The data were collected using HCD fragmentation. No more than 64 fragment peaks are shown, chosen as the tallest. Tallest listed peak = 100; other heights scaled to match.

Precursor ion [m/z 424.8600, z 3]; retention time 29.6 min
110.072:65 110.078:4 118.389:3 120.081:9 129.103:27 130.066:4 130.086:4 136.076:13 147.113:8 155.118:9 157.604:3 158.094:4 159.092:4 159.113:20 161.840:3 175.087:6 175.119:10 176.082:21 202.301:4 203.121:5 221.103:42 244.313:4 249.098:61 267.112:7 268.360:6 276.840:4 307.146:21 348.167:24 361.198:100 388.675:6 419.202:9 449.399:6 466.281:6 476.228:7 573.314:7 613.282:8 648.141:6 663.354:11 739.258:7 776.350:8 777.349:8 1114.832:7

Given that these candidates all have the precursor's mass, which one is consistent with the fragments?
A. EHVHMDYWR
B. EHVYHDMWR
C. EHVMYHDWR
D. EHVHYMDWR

It's C: EHVMYHDWR. Totals of matched b and y ions: 3 for A, 3 for B, 8 for C and 4 for D.

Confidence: 90%
Fragment annotation: 361.198: y2, 110.072: immonium H, 249.098: b2-H2O, 348.167: b3-H2O, 307.146: y4^2+, 136.076: immonium Y, 175.119: y1, 776.350: y5, 613.282: y4, 267.112: b2, 476.228: y3, 388.675: y5^2+, 158.094: y1-NH3, 159.092: immonium W